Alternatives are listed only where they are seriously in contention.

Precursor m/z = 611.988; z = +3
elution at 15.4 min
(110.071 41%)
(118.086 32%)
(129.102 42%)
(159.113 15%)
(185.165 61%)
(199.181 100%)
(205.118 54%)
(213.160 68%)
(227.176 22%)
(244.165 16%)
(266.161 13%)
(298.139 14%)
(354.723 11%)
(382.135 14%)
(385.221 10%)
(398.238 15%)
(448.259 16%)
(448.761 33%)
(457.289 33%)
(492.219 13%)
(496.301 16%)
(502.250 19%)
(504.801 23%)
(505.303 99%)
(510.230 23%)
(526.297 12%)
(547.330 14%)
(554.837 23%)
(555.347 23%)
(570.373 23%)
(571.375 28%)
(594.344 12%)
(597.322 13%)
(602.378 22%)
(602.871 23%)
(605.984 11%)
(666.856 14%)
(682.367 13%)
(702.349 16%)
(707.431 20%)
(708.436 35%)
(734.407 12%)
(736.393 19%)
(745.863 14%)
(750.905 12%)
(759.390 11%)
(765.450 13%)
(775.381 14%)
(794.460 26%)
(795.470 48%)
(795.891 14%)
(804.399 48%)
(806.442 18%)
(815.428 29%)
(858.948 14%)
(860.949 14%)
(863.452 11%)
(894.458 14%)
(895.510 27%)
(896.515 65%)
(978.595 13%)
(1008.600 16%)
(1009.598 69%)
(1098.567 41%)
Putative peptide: LIEDHKPLEKEPAESV [good, 90%]
Chemical formula: C81H132N20O28 | Intensity explained: 34% | Species: Akkermansia muciniphila | Neutral mass: 1832.942 Da
Annotation:
(110.071 41%) immonium H
(118.086 32%) y1
(129.102 42%) unknown
(159.113 15%) unknown
(185.165 61%) unknown
(199.181 100%) a2
(205.118 54%) y2
(213.160 68%) unknown
(227.176 22%) b2
(244.165 16%) unknown
(266.161 13%) unknown
(298.139 14%) int. EPA
(354.723 11%) unknown
(382.135 14%) int. EDH
(385.221 10%) unknown
(398.238 15%) unknown
(448.259 16%) unknown
(448.761 33%) unknown
(457.289 33%) unknown
(492.219 13%) unknown
(496.301 16%) unknown
(502.250 19%) y5
(504.801 23%) unknown
(505.303 99%) unknown
(510.230 23%) int. EDHK
(526.297 12%) unknown
(547.330 14%) unknown
(554.837 23%) unknown
(555.347 23%) unknown
(570.373 23%) unknown
(571.375 28%) unknown
(594.344 12%) unknown
(597.322 13%) int. PLEKE
(602.378 22%) unknown
(602.871 23%) unknown
(605.984 11%) precursor-H2O+++
(666.856 14%) b11++
(682.367 13%) y12++
(702.349 16%) unknown
(707.431 20%) unknown
(708.436 35%) unknown
(734.407 12%) unknown
(736.393 19%) b6
(745.863 14%) unknown
(750.905 12%) b13++
(759.390 11%) y7
(765.450 13%) unknown
(775.381 14%) unknown
(794.460 26%) unknown
(795.470 48%) unknown
(795.891 14%) y14-NH3++
(804.399 48%) y14++
(806.442 18%) unknown
(815.428 29%) b14++
(858.948 14%) b15++
(860.949 14%) y15++
(863.452 11%) unknown
(894.458 14%) unknown
(895.510 27%) unknown
(896.515 65%) unknown
(978.595 13%) unknown
(1008.600 16%) unknown
(1009.598 69%) unknown
(1098.567 41%) y10
Likely also present: LVLTSHLGRPK [z=2] - 213.160 = b2, 244.165 = y2, 457.289 = y4, 570.373 = y5, 707.431 = y6, 794.460 = y7, 895.510 = y8, 1008.600 = y9

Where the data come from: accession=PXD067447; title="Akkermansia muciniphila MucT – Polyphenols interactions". This one is from Akkermansia muciniphila ATCC BAA-835. Experimental condition: strain: MucT (ATCC BAA-835); material: cells; medium: basal medium; treatment: vehicle control; time: 12 h. Proteins were proteolysed with trypsin. Measured on Orbitrap Exploris 480 (HCD).